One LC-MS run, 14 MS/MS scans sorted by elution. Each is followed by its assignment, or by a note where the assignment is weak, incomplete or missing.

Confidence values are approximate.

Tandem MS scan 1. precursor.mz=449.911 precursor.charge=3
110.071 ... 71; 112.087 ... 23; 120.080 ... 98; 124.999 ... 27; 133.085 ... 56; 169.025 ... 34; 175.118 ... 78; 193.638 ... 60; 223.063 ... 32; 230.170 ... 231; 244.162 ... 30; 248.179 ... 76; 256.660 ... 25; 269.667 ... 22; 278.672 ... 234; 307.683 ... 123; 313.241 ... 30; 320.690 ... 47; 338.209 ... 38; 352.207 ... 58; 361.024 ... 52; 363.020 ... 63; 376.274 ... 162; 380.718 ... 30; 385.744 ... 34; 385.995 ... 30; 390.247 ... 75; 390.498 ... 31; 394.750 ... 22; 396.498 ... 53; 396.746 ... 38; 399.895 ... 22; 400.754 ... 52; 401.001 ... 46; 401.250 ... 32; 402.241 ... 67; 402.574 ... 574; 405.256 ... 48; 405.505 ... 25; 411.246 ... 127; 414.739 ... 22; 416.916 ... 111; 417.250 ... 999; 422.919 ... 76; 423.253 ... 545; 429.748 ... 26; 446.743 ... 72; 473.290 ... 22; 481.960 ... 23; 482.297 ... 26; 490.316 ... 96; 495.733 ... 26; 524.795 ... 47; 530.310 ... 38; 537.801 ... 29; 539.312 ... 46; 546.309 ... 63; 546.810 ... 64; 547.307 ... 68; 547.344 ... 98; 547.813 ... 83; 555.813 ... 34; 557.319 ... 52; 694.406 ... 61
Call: (tmt)-RTS(ph)FGNK(tmt)
Estimated confidence: 90%
Not ruled out: (tmt)-RT(ph)SFGNK(tmt) [5%]
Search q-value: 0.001
Assignments (top candidate):
ion	m/z
immonium R-NH3	112.087
immonium F	120.080
b1^2	193.638
whole tag	230.170
b2^2	244.162
b3-H3PO4^2	278.672
b4-H3PO4^2	352.207
y1	376.274
b5-H3PO4^2	380.718
p-H3PO4^3	417.250
y2-NH3	473.290
y2	490.316
y3-NH3	530.310
y4	694.406

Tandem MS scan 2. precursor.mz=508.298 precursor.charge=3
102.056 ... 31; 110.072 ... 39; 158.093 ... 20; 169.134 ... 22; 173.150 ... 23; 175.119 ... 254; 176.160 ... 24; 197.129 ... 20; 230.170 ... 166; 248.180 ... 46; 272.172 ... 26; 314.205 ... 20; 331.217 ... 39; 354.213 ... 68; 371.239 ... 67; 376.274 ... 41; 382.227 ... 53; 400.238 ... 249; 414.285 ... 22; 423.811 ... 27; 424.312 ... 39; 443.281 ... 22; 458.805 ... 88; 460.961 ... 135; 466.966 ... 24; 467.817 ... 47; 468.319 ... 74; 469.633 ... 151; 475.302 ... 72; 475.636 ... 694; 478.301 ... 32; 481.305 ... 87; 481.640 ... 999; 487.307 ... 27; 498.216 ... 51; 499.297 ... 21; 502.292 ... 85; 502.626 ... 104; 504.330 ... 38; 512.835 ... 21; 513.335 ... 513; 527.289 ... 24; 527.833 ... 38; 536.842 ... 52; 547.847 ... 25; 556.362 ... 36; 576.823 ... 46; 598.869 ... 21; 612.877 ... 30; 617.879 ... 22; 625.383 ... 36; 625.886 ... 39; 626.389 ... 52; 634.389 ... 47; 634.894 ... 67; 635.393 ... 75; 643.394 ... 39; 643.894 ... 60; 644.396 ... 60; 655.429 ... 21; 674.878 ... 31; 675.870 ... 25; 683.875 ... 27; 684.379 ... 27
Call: (tmt)-TS(ph)PTK(tmt)VPVR
Estimated confidence: 99%
Not ruled out: none found
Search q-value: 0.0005
Assignments:
ion	m/z
y1-NH3	158.093
internal VP-CO	169.134
y1	175.119
internal VP	197.129
whole tag	230.170
b1	331.217
y3-NH3	354.213
y3	371.239
b2-H3PO4	400.238
y5^2	414.285
p-H3PO4^3	475.636
b5-H3PO4^2	478.301
b2	498.216
p-H2O^3	502.292
p-H2O^3 iso1	502.626
y7-H2O^2	504.330
y7^2	513.335
b5^2	527.289
b6-H3PO4^2	527.833
y8-H3PO4^2	547.847
internal PTK(tmt)	556.362
b6^2	576.823
internal PTK(tmt)V	655.429
b8^2	674.878

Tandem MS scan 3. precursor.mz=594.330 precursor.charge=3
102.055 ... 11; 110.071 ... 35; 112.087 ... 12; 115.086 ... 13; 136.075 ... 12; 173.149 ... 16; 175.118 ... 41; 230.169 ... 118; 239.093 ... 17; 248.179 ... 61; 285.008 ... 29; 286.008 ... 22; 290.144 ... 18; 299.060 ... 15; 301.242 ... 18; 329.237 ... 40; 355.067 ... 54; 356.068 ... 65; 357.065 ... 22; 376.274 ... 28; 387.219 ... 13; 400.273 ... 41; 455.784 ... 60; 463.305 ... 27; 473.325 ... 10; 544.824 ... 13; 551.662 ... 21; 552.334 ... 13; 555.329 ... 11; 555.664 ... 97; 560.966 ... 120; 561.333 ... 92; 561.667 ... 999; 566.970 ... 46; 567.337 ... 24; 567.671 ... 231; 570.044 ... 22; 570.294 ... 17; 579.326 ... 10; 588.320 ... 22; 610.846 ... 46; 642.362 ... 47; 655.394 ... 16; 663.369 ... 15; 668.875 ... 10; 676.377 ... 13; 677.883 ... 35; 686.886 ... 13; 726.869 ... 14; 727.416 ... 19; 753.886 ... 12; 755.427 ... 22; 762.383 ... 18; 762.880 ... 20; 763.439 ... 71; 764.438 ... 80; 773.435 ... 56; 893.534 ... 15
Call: (tmt)-VAPASVRPS(ph)GSSK(tmt)
Estimated confidence: 55%
Not ruled out: (tmt)-VAPASVRPSGS(ph)SK(tmt) [40%]
Assignments (top candidate):
ion	m/z
immonium R-NH3	112.087
whole tag	230.169
a1	301.242
b1	329.237
y1	376.274
y6-H3PO4^2	387.219
b2	400.273
b7^2	455.784
y2	463.305
p-H3PO4^3	561.667
b10-H3PO4^2	567.337
p-H2O^3	588.320
b11-H3PO4^2	610.846
y11-H3PO4^2	642.362
b5	655.394
y5-H3PO4	676.377
y12-H3PO4^2	677.883
y12^2	726.869
y6-H3PO4	773.435
b7-NH3	893.534

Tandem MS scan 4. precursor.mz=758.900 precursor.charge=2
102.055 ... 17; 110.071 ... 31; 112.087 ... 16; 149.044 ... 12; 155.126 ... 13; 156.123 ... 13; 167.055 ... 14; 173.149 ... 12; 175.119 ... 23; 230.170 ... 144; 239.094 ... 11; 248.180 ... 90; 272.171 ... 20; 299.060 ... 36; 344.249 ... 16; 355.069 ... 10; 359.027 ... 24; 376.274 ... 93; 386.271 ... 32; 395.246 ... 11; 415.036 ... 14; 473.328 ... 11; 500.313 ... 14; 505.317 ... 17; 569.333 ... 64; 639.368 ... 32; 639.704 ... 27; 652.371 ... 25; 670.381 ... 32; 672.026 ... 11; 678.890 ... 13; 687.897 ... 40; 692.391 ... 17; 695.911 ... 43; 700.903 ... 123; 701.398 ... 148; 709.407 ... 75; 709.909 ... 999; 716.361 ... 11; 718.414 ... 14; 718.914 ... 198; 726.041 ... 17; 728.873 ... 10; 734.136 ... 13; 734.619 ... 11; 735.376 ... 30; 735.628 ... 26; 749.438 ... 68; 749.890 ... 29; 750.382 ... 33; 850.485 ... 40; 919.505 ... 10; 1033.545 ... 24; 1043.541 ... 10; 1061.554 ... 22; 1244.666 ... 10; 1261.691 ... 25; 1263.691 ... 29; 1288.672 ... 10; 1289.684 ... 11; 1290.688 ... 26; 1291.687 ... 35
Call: (tmt)-RNS(ph)TPFEK(tmt)
Estimated confidence: 95%
Not ruled out: none found
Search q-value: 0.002
Assignments:
ion	m/z
immonium E	102.055
immonium R-NH3	112.087
whole tag	230.170
y1	376.274
b1	386.271
b2	500.313
y2	505.317
b3-H3PO4	569.333
b4-H3PO4	670.381
p-H3PO4^2	709.909
y4	749.438
p-H2O^2	749.890
p-NH3^2	750.382
y5	850.485
y6-H3PO4	919.505
y7-H3PO4	1033.545
b7-H3PO4	1043.541

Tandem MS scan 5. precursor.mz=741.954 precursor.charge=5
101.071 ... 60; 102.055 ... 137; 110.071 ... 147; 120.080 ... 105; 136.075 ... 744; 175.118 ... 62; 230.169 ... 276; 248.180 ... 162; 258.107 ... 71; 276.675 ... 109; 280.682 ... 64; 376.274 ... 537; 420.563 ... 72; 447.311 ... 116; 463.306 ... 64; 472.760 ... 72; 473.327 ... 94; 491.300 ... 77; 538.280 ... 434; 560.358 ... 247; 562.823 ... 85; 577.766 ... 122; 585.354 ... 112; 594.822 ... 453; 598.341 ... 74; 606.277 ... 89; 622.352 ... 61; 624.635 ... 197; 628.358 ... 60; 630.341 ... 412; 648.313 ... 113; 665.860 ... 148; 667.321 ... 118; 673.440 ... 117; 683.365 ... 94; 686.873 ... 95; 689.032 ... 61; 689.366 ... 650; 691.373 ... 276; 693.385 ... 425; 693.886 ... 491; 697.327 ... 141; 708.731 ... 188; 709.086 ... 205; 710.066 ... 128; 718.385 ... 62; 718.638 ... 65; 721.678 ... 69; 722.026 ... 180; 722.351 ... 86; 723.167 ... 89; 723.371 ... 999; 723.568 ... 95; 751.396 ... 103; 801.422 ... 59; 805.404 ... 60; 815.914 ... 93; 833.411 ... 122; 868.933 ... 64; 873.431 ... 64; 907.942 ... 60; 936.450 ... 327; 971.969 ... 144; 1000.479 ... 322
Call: (tmt)-RPM(ox)GSLGMLAADYGAGS(ph)DEEEEEK(tmt)HDK(tmt)
Estimated confidence: 80%
Not ruled out: (tmt)-RPMGSLGM(ox)LAADYGAGS(ph)DEEEEEK(tmt)HDK(tmt) [15%]
Assignments (top candidate):
ion	m/z
immonium E	102.055
immonium H	110.071
immonium Y	136.075
whole tag	230.169
internal AAD	258.107
y1	376.274
b7^2	472.760
y2	491.300
b8^2	538.280
b9^2	594.822
y6^2	622.352
y3	628.358
b10^2	630.341
b11^2	665.860
y7^2	686.873
p-H3PO4^5	722.351
b12^2	723.371
y8^2	751.396
y9^2	815.914
b14^2	833.411
b15^2	868.933
y10^2	873.431
y11-H3PO4^2	907.942
y12-H3PO4^2	936.450
y13-H3PO4^2	971.969
y14-H3PO4^2	1000.479

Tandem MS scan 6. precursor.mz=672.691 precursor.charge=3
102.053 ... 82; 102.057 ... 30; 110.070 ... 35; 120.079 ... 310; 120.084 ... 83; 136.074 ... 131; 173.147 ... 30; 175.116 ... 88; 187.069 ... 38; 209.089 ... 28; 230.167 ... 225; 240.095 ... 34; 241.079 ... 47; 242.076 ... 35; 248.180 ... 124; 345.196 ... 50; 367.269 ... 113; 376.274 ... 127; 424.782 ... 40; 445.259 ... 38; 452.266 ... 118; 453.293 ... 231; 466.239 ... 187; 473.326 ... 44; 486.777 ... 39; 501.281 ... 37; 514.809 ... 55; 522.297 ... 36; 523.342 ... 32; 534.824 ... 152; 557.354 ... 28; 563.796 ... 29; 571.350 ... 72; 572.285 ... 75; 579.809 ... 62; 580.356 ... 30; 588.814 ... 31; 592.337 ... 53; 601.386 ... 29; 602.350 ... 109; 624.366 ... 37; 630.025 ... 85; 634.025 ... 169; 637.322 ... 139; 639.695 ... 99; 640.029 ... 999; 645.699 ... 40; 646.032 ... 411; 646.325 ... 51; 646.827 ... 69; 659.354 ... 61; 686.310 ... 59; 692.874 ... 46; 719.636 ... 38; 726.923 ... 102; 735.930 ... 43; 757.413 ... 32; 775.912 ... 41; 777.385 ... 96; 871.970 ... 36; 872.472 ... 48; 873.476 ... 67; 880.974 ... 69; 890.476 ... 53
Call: (tmt)-DASS(ph)VK(tmt)LPVDQYR
Estimated confidence: 60%
Not ruled out: (tmt)-DAS(ph)SVK(tmt)LPVDQYR [35%]
Assignments (top candidate):
ion	m/z
immonium Y	136.074
y1	175.116
whole tag	230.167
b1	345.196
y3	466.239
b6-H3PO4^2	514.809
b6^2	563.796
b7-H3PO4^2	571.350
b4-H3PO4	572.285
y8^2	624.366
p-H3PO4^3	640.029
b10-H3PO4^2	726.923
b10^2	775.912
y6	777.385
y7	890.476

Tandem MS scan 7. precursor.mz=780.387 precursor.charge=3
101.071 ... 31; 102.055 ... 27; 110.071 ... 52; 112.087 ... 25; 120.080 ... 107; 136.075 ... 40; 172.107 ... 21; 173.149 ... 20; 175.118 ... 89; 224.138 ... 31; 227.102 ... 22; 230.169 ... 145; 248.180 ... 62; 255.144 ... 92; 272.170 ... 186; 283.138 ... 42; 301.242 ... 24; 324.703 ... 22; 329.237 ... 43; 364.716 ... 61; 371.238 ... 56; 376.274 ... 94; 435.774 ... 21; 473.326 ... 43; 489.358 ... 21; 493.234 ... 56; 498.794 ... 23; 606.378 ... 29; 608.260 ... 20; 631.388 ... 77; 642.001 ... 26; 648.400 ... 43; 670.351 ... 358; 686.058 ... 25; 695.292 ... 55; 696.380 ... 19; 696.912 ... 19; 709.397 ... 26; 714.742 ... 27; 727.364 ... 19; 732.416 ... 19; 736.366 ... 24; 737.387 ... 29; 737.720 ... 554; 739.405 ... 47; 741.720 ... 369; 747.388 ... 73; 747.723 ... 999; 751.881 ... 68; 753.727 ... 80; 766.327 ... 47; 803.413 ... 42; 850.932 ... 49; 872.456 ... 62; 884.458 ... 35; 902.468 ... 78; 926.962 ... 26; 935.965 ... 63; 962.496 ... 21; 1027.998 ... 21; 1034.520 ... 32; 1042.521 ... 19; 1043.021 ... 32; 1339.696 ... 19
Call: (tmt)-VYRPPPGPMDYPTS(ph)TVPR
Estimated confidence: 55%
Not ruled out: (tmt)-VYRPPPGPMDYPTST(ph)VPR [35%]; (tmt)-VYRPPPGPMDYPT(ph)STVPR [5%]
Assignments (top candidate):
ion	m/z
immonium R-NH3	112.087
immonium Y	136.075
y1	175.118
whole tag	230.169
y2-NH3	255.144
y2	272.170
a1	301.242
b3^2	324.703
b1	329.237
b4-NH3^2	364.716
y3	371.238
b7^2	498.794
b3	648.400
b10^2	670.351
y7-H3PO4	739.405
p-H3PO4^3	747.723
b11^2	751.881
b13^2	850.932
y8-H3PO4	902.468
b15-H3PO4^2	935.965
b10	1339.696

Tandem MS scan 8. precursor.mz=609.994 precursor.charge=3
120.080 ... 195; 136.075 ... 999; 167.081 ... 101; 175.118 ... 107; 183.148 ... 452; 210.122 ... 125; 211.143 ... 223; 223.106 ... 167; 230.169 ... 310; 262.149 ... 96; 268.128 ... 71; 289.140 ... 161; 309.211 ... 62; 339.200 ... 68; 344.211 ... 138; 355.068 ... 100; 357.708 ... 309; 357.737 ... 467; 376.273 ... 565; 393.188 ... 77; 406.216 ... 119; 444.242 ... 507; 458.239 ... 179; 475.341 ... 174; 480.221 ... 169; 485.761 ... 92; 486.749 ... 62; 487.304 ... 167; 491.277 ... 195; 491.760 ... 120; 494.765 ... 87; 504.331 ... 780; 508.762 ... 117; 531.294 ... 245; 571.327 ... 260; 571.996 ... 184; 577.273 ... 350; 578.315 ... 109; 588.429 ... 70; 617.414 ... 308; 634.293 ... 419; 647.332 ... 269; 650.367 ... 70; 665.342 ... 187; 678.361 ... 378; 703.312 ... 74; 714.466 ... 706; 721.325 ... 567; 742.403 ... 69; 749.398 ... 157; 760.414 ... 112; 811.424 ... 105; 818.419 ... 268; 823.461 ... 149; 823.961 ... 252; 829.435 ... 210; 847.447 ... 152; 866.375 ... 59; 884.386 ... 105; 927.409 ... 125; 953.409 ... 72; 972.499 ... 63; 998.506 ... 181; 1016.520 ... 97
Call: (tmt)-EATFAS(ph)PTPLQK(tmt)
Estimated confidence: 98%
Not ruled out: none found
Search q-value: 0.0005
Assignments:
ion	m/z
immonium F	120.080
whole tag	230.169
y3^2	309.211
internal PLQ	339.200
y4^2	357.737
y1	376.273
y2-NH3	487.304
y2	504.331
b3	531.294
y3	617.414
a4	650.367
b4	678.361
y4	714.466
b5	749.398
b6-H3PO4	818.419
b8-H3PO4	1016.520

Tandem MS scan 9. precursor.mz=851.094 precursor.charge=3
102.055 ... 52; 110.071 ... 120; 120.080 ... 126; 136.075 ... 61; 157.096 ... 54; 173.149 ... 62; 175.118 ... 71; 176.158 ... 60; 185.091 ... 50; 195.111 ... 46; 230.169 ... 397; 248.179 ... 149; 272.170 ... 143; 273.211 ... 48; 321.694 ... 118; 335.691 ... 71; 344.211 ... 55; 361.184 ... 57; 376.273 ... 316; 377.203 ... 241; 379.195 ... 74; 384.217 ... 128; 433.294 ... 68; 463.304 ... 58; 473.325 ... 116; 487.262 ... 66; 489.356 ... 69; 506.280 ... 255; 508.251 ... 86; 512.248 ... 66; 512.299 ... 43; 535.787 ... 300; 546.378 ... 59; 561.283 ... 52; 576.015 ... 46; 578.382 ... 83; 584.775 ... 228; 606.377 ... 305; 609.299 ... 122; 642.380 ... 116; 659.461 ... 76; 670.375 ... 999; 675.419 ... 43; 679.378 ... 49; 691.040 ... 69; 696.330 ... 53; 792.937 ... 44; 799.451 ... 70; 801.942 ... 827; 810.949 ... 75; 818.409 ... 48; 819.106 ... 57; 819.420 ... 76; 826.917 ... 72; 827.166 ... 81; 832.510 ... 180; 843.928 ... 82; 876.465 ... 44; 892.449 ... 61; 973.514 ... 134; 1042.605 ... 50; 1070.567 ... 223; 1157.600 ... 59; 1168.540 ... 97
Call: (tmt)-M(ox)PPVPPPSFTSPPSTIS(ph)PHPR
Estimated confidence: 85%
Not ruled out: (tmt)-M(ox)PPVPPPSFTSPPS(ph)TISPHPR [10%]; (tmt)-M(ox)PPVPPPSFTSPPST(ph)ISPHPR [5%]
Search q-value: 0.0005
Assignments (top candidate):
ion	m/z
immonium H	110.071
immonium F	120.080
y1	175.118
whole tag	230.169
y2	272.170
b1	377.203
internal PPPS	379.195
y9-H3PO4^2	487.262
y4	506.280
y10-H3PO4^2	535.787
y10^2	584.775
b4-CH4SO	606.377
a4	642.380
b4	670.375
y16-H3PO4^2	843.928
y8-H3PO4	876.465
y17-H3PO4^2	892.449
y9-H3PO4	973.514
y10-H3PO4	1070.567
y11-H3PO4	1157.600
y10	1168.540

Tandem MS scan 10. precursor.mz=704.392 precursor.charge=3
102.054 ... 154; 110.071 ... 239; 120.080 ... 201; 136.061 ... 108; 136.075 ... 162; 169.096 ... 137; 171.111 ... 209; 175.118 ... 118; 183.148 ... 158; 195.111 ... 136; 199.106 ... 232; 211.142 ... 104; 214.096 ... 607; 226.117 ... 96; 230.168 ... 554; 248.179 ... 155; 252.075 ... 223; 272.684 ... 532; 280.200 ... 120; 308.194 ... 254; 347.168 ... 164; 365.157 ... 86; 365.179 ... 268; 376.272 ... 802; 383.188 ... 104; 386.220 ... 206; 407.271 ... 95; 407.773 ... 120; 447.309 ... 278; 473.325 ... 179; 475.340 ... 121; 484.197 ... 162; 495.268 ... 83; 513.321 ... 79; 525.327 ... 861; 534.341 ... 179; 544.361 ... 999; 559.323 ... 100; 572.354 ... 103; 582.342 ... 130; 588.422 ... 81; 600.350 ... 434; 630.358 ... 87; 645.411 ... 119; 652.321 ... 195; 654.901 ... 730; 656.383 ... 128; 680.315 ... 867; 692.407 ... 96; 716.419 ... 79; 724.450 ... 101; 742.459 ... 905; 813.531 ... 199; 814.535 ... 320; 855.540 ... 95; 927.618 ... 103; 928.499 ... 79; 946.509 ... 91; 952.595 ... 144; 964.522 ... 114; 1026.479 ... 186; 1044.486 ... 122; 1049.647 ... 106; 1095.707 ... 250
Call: (tmt)-SS(ph)PVPPSTPPLPTPAK(tmt)
Estimated confidence: 85%
Not ruled out: (tmt)-S(ph)SPVPPSTPPLPTPAK(tmt) [15%]
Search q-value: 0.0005
Assignments (top candidate):
ion	m/z
internal PA	169.096
internal TP-CO	171.111
internal PL-CO	183.148
internal PP	195.111
internal TP	199.106
internal PL	211.142
whole tag	230.168
y3^2	272.684
internal PPL	308.194
y1	376.272
internal PPST	383.188
b2-H3PO4	386.220
y2	447.309
b2	484.197
y8^2	525.327
y3	544.361
b4-H3PO4	582.342
y4	645.411
a4	652.321
b4	680.315
y12^2	716.419
y5-H2O	724.450
y5	742.459
y6	855.540
y7	952.595
b8-H3PO4	964.522
b8-H2O	1044.486
y8	1049.647

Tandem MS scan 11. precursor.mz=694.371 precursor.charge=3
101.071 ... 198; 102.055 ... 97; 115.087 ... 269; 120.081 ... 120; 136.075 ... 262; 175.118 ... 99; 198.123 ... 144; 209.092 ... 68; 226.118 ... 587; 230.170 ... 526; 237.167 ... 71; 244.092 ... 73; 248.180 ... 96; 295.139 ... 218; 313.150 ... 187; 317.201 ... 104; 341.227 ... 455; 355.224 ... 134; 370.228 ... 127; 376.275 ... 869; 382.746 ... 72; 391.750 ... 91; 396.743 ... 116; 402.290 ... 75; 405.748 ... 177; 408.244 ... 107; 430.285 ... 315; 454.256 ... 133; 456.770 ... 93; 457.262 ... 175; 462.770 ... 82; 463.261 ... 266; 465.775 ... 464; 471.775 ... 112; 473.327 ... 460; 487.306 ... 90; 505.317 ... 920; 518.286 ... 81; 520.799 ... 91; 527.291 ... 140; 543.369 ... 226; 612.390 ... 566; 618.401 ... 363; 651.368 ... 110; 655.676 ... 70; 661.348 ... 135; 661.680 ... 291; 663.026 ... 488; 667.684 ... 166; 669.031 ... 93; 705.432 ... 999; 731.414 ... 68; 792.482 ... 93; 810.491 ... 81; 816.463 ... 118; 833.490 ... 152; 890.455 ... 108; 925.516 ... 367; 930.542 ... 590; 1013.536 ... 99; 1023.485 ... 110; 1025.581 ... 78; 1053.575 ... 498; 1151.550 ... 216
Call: (tmt)-SILS(ph)PTDQPQSLEK(tmt)
Estimated confidence: 99%
Not ruled out: none found
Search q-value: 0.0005
Assignments:
ion	m/z
immonium Q	101.071
immonium E	102.055
internal QP-CO	198.123
internal QP	226.118
whole tag	230.170
internal DQ	244.092
internal PQS-H2O	295.139
internal PQS	313.150
b1	317.201
y1	376.275
a2	402.290
y5-H2O^2	408.244
b2	430.285
y6-H2O^2	456.770
y6-NH3^2	457.262
y6^2	465.775
y2-H2O	487.306
y2	505.317
y7-H2O^2	520.799
b3	543.369
b4-H3PO4	612.390
y3	618.401
y4	705.432
b6-H3PO4	810.491
y5-NH3	816.463
y5	833.490
b6-H2O	890.455
b7-H3PO4	925.516
y6	930.542
b7	1023.485
b8-H3PO4	1053.575
b8	1151.550

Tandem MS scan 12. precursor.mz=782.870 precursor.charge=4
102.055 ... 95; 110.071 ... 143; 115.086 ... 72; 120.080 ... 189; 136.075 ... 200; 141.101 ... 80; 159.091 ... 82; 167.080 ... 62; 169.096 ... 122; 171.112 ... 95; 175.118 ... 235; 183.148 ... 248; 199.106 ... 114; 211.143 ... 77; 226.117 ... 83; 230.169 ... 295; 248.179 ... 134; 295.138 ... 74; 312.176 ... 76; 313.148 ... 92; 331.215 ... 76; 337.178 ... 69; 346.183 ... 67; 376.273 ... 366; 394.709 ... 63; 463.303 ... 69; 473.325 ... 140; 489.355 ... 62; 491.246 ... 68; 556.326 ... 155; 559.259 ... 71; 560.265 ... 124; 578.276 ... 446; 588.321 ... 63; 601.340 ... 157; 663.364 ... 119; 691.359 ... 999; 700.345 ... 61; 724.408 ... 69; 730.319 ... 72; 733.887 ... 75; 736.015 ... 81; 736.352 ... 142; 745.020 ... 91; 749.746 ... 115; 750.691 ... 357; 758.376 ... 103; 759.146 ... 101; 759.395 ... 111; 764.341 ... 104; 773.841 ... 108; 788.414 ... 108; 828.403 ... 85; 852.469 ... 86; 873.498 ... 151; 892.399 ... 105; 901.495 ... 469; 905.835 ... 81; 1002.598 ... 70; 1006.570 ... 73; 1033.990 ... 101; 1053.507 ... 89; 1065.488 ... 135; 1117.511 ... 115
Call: (tmt)-TC(cam)SLPIPTNTGLSIS(ph)C(cam)PQQSAM(ox)FHR
Estimated confidence: 65%
Not ruled out: (tmt)-TC(cam)SLPIPTNTGLS(ph)ISC(cam)PQQSAM(ox)FHR [30%]
Assignments (top candidate):
ion	m/z
immonium H	110.071
immonium F	120.080
internal GL	171.112
y1	175.118
internal LP-CO	183.148
internal PT	199.106
internal LP	211.143
internal PQ	226.117
whole tag	230.169
internal PTN-H2O	295.138
y2	312.176
internal PTN	313.148
b1	331.215
b2	491.246
y9^2	559.259
b3-H2O	560.265
b3	578.276
a4	663.364
b4	691.359
y6-CH4SO	700.345
p-H3PO4^4	758.376
y6	764.341
y13-H3PO4^2	773.841
b5	788.414
y7-CH4SO	828.403
a6	873.498
y7	892.399
b6	901.495
y9-CH4SO	1053.507
y19-H3PO4^2	1065.488
y9	1117.511

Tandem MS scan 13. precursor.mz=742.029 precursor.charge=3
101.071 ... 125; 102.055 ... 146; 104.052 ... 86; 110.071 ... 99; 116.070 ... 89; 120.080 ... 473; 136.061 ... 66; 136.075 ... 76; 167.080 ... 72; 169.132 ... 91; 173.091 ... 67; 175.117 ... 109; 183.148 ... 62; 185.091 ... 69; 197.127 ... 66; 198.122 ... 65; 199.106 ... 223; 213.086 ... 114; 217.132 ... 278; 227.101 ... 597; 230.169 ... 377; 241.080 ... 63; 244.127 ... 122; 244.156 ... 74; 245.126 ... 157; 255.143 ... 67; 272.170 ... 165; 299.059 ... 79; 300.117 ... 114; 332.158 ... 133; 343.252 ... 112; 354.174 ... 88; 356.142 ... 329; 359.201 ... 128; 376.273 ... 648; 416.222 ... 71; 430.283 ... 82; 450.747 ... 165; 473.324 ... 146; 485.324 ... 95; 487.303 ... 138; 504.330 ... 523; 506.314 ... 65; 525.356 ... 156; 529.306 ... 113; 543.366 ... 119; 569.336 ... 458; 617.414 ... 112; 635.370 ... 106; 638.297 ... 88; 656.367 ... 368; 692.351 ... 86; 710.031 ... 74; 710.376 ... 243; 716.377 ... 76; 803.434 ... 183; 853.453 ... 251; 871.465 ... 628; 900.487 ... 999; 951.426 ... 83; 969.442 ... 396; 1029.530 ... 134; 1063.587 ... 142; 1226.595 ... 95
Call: (tmt)-LSIS(ph)SGDPEEPFSPLSPR
Estimated confidence: 80%
Not ruled out: (tmt)-LSISS(ph)GDPEEPFSPLSPR [15%]
Assignments (top candidate):
ion	m/z
immonium E	102.055
immonium F	120.080
internal SP-H2O	167.080
y1	175.117
internal SP	185.091
internal PE-CO	199.106
internal DP	213.086
internal PF-CO	217.132
internal PE	227.101
whole tag	230.169
internal PF	245.126
y2-NH3	255.143
y2	272.170
internal PFS	332.158
b1	343.252
internal PEE	356.142
y3	359.201
b2	430.283
y8^2	450.747
b3-H2O	525.356
b3	543.366
y5	569.336
y6	656.367
b4-H2O	692.351
y7	803.434
b7-H3PO4	871.465
y8	900.487
b7-H2O	951.426
b7	969.442
y9	1029.530
b10-H3PO4	1226.595

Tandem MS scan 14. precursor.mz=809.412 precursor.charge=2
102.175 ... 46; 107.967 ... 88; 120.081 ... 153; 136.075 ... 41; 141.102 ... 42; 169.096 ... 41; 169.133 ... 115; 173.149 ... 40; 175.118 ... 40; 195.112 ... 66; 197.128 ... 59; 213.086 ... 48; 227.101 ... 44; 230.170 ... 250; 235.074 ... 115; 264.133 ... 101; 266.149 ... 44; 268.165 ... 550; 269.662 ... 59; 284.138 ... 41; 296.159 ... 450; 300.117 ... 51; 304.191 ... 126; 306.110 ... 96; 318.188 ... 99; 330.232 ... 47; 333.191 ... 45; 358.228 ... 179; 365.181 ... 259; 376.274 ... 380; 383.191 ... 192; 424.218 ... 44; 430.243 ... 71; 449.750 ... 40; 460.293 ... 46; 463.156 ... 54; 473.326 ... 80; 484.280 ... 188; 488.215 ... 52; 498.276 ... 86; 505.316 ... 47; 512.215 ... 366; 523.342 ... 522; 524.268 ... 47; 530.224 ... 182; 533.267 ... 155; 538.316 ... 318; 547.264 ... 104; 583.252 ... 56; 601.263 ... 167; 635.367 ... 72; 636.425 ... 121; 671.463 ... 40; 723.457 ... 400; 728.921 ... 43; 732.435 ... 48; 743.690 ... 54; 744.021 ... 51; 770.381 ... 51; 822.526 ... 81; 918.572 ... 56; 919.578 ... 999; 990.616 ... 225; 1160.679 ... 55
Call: (ac)-AS(ph)LSM(ox)APVSIFK(tmt)
Estimated confidence: 95%
Not ruled out: none found
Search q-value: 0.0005
Assignments:
ion	m/z
immonium F	120.081
internal AP-CO	141.102
internal AP	169.096
internal PV-CO	169.133
internal PV	197.128
whole tag	230.170
internal SM(ox)	235.074
internal APV	268.165
b3-H3PO4	296.159
internal SM(ox)A	306.110
y1	376.274
b4-H3PO4	383.191
y6^2	460.293
b4-H2O	463.156
y2	523.342
b5-H3PO4	530.224
b6-H3PO4	601.263
y3	636.425
y4	723.457
y5	822.526
y6	919.578
y7	990.616
y9-CH4SO	1160.679

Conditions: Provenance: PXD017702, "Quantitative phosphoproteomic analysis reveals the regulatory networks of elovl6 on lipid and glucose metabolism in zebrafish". The sample comes from Danio rerio. Sample conditions: material: liver; extract: IMAC phosphopeptide enrichment; tmt mix: wild type and elovl6 knockout livers. Peptides were generated by digestion with trypsin. Setup: Q Exactive Plus, HCD.